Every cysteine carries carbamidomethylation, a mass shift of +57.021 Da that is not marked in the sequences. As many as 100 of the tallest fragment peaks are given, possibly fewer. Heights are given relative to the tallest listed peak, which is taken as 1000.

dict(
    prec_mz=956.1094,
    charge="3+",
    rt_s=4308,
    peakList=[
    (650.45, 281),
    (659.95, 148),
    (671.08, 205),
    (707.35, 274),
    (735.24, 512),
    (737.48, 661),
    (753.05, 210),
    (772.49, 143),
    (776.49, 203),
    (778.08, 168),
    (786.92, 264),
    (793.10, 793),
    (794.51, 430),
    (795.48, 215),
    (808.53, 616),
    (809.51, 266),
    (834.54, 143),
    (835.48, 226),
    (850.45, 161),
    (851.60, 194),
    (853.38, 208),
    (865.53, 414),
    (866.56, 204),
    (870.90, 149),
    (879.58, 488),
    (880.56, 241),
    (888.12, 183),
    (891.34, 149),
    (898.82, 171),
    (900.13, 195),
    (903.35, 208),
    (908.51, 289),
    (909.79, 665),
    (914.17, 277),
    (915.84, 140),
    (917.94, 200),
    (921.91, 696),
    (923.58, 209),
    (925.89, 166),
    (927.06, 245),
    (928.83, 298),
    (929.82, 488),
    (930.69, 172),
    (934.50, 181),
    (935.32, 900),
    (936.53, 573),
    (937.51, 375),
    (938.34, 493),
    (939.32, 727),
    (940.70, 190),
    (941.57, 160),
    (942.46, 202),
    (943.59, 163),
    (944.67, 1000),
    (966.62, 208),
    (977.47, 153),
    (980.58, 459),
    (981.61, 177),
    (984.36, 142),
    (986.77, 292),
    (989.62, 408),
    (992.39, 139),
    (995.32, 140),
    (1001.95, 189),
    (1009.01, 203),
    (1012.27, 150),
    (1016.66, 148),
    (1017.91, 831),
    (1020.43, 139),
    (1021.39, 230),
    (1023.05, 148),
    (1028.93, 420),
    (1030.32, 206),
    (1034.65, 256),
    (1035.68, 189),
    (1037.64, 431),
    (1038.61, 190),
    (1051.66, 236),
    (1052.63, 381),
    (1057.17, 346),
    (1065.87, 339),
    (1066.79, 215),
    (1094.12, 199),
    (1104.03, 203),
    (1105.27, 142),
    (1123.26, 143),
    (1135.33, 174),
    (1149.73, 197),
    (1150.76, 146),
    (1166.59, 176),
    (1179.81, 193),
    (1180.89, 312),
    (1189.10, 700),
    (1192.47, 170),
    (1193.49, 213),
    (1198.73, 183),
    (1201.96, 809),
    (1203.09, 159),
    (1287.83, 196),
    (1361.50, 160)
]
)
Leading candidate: no confident match
Precursor neutral mass: 2865.306 Da

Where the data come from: This sample is of Mus musculus origin. Proteomic study of mouse soleus muscle under altered gravity (spaceflight, hypergravity and hindlimb unloading) to find gravity-responsive proteins linked to muscle and bone loss. Muscles from male C57BL/6J mice were analysed against matched controls, and soluble and insoluble protein fractions appear to have been measured separately. Conditions of this sample: strain: C57BL/6J; material: soleus muscle; treatment: hindlimb unloading. Peptides were produced with trypsin as the protease. The spectra were recorded on LTQ Orbitrap Elite. Low-resolution MS/MS; allow 0.5 m/z on fragment masses.